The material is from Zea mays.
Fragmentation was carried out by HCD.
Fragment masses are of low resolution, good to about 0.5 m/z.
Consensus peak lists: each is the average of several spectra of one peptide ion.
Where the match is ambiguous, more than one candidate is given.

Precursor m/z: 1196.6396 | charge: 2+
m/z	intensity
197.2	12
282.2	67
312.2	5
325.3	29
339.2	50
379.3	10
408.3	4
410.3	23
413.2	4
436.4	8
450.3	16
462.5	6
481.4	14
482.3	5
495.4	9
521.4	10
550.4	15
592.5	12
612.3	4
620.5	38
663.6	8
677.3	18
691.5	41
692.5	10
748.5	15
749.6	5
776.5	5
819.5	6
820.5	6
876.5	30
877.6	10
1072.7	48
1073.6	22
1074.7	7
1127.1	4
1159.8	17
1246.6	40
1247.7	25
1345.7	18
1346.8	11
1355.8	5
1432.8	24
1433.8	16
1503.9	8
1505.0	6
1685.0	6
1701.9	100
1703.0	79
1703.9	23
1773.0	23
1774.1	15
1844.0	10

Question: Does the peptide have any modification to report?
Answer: No, nothing to report.

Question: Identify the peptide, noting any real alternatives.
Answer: PIAAPVAAPTASVSSPVGAAQSDSLK
Confidence: confident

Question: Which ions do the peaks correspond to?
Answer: 282.2 (b3), 325.3 (a4), 450.3 (b5), 462.5 (y4), 521.4 (a6), 592.5 (a7), 620.5 (b7), 663.6 (a8), 677.3 (y6), 691.5 (b8), 692.5 (b8 M+1), 748.5 (y7), 749.6 (y7 M+1), 819.5 (y8), 876.5 (y9), 877.6 (y9 M+1), 1072.7 (y11), 1073.6 (y11 M+1), 1159.8 (y12), 1246.6 (y13), 1247.7 (y13 M+1), 1345.7 (y14), 1346.8 (y14 M+1), 1432.8 (y15), 1433.8 (y15 M+1), 1503.9 (y16), 1505.0 (y16 M+1), 1685.0 (y18-NH3), 1701.9 (y18), 1703.0 (y18 M+1), 1773.0 (y19), 1774.1 (y19 M+1), 1844.0 (y20)

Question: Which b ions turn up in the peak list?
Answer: b3, b5, b7 and b8.

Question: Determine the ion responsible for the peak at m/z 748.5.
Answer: Ion: y7. m/z: 748.5. Corresponds to the last 7 residues (AQSDSLK), charge 1+.

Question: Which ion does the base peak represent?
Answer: The peak at m/z 1701.9 comes from y18, that is, the last 18 residues (PTASVSSPVGAAQSDSLK), charge 1+.

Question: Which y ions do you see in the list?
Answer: y4, y6, y7, y8, y9, y11, y12, y13, y14, y15, y16, y18, y19 and y20.